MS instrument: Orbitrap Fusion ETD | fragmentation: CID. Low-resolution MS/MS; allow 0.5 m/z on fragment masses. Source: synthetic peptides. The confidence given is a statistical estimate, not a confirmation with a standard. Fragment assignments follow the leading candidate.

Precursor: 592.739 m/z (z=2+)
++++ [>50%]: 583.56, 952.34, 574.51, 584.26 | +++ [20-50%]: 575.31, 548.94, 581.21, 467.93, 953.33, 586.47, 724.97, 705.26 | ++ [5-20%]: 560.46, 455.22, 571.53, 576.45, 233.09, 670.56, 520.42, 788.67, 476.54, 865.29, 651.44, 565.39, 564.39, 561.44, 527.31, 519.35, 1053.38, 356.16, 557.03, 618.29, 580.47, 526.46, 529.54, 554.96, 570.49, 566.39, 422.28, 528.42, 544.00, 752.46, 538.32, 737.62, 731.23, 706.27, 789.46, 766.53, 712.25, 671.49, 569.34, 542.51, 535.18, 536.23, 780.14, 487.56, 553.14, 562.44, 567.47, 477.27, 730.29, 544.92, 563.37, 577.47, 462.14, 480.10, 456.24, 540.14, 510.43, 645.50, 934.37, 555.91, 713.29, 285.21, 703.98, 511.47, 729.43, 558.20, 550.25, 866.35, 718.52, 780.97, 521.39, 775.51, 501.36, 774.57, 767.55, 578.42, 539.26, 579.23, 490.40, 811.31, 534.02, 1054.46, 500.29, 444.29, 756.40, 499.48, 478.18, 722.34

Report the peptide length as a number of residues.
10 amino acid residues.

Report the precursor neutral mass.
1183.463 Da, from (m/z − 1.00728) × 2.

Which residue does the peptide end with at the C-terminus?
E, that is, glutamate.

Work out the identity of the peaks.
y2 = 285.21, y3 = 356.16, y4 = 455.22, y5 = 618.29, y6 = 705.26, y7 = 865.29, y8 = 952.34, y9 = 1053.38, y9^2+ = 527.31, b2 = 233.09, b4 = 480.10, b6 = 730.29, y8-H2O = 934.37, b4-H2O = 462.14, b6-H2O = 712.25, b7-H2O = 811.31, precursor-H2O^2+ = 583.56, y4 isotope = 456.24, y6 isotope = 706.27, y7 isotope = 866.35, y8 isotope = 953.33, y9 isotope = 1054.46

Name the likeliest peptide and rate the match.
MTSC(cam)SYVAHE - confident

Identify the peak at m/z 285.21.
Ion y2 is the peak at m/z 285.21: the last 2 residues (HE), charge 1+.

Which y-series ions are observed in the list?
y2, y3, y4, y5, y6, y7, y8 and y9.

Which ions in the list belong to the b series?
b2, b4 and b6.